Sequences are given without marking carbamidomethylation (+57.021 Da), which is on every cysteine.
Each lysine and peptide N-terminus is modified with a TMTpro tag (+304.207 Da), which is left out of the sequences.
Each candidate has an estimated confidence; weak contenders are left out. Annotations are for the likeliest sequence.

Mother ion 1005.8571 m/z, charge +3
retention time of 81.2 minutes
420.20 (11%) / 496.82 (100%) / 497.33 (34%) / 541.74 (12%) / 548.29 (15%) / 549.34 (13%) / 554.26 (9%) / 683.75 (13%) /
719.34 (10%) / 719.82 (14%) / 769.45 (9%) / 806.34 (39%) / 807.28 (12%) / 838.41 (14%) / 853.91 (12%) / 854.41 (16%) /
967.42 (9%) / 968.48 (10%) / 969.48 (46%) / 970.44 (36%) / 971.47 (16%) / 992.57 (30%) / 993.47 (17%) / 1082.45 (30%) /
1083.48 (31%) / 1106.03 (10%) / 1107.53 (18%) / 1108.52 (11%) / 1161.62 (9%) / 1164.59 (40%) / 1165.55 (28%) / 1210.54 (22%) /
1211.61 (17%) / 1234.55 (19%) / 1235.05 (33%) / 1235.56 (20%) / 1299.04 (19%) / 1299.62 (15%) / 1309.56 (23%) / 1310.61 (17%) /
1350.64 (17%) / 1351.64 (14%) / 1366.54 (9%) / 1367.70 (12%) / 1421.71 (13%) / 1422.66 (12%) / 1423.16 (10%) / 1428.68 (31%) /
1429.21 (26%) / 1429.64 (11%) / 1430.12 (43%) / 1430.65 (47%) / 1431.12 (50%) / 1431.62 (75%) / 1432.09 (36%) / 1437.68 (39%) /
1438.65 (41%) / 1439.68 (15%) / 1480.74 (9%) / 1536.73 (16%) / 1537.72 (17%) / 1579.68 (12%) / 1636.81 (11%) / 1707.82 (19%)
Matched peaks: 420.20 [b1] | 496.82 [y6++] | 541.74 [b7++] | 548.29 [y2] | 554.26 [y7++] | 719.34 [y10++] | 806.34 [b5] | 807.28 [b5 iso1] | 854.41 [y13++] | 967.42 [y15++] | 969.48 [b6] | 970.44 [b6 iso1] | 992.57 [y6] | 993.47 [y6 iso1] | 1082.45 [b7] | 1106.03 [y17++] | 1107.53 [y7] | 1108.52 [y7 iso1] | 1164.59 [y8] | 1165.55 [y8 iso1] | 1210.54 [b8] | 1211.61 [b8 iso1] | 1235.05 [b20++] | 1299.04 [y21++] | 1309.56 [b9] | 1310.61 [b9 iso1] | 1350.64 [y9] | 1351.64 [y9 iso1] | 1366.54 [b10] | 1437.68 [y10] | 1438.65 [y10 iso1] | 1536.73 [y11] | 1537.72 [y11 iso1]
Proposed sequence: DEAGEYIQVGIVSWGN(deam)GCARPK
Probability correct: 95%
PTMs: deamidation on N16; Chemical formula: C120[13C]14H209N31[15N]4O41S; Error: +2.6 ppm; Share of listed intensity explained: 54%; Backbone bonds with an ion: 14 of 21; From protein: Trypsin-like protease (KY5_1984c, A0A291Q5W9); Protein positions: 234-255; Residues the ladder does not order: E2-E5, G17-R20, P21-K22

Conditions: Sample species: Streptomyces formicae. The sample: material: whole-cell biomass; medium: SFM agar; time: 5 days growth. Enzyme: trypsin. Spectra were recorded on Orbitrap Eclipse using CID fragmentation. Low-resolution MS/MS; allow 0.5 m/z on fragment masses.